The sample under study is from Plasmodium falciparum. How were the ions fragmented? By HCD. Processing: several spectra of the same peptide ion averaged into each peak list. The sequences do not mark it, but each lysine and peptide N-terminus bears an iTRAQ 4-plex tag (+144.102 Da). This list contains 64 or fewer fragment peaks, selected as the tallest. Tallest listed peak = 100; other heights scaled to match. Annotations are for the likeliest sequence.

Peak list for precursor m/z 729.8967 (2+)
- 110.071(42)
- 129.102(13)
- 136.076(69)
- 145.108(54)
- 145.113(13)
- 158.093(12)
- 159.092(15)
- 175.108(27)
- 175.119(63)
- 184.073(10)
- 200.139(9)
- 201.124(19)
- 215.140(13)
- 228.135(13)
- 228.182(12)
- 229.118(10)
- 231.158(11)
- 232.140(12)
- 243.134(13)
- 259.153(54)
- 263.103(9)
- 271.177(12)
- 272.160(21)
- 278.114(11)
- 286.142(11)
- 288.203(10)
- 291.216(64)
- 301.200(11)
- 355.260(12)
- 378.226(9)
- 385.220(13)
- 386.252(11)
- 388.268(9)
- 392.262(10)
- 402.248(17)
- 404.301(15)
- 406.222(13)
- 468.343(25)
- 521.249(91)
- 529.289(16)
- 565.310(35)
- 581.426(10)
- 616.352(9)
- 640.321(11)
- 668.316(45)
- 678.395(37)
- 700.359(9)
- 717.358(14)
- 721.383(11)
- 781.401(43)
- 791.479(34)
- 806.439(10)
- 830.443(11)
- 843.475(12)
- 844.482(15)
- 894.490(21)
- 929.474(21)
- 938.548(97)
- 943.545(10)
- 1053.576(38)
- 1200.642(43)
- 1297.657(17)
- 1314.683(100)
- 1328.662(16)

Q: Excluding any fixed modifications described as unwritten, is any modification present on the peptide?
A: No modification to report.

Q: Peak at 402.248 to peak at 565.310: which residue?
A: The difference is 163.062, which corresponds to tyrosine (Y), residue mass 163.063.

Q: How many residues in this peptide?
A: A total of 10 residues.

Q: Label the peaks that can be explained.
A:
immonium Y	136.076
whole tag	145.108
y1-NH3	158.093
y1	175.119
internal-NL-CO	200.139
internal-NL	228.135
a1	231.158
b1	259.153
internal-FD	263.103
y2-NH3	271.177
internal-YN	278.114
y2	288.203
a2	378.226
y3-NH3	385.220
y3	402.248
b2	406.222
b3	521.249
y4	565.310
a4	640.321
b4	668.316
y5	678.395
precursor-NH3²⁺	721.383
b5	781.401
y6	791.479
b6	894.490
y7	938.548
y8	1053.576
y9	1200.642

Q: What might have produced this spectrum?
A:
1. NFDFLIYNLR (confidence 99%)

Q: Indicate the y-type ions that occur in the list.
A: y1, y2, y3, y4, y5, y6, y7, y8 and y9.

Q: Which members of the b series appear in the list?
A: b1, b2, b3, b4, b5 and b6.

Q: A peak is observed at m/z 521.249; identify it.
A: The identity of the m/z 521.249 peak is b3: the first 3 residues (NFD), charge 1+.